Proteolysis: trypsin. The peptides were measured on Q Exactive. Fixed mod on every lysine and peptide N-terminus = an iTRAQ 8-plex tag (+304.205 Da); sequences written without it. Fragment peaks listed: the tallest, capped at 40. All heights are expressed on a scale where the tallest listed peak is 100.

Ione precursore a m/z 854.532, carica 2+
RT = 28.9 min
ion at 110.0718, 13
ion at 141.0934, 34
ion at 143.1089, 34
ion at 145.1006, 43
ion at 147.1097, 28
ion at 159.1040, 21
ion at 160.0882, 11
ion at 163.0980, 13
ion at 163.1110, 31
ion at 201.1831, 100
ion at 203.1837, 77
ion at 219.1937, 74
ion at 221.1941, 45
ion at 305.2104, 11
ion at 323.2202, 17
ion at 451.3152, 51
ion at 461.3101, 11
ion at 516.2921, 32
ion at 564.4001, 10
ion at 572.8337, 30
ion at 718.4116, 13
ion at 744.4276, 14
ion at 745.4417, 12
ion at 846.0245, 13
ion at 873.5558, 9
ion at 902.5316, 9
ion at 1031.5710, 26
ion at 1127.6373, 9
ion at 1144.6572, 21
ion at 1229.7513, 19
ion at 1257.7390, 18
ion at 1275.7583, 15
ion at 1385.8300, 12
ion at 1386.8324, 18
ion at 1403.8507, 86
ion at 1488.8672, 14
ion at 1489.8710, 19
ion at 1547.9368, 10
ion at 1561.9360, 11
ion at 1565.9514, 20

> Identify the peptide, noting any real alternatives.
RQEALELIK [99%]

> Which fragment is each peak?
ion	m/z
cleaved tag	305.2104
y1	451.3152
b1	461.3101
b6++	516.2921
y2	564.4001
b7++	572.8337
b3	718.4116
b5	902.5316
b6	1031.5710
b7-NH3	1127.6373
b7	1144.6572
a8	1229.7513
b8	1257.7390

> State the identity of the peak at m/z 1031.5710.
The peak at m/z 1031.5710 is b6: the first 6 residues (RQEALE), charge 1+.

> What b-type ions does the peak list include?
b1, b3, b5, b6, b7 and b8.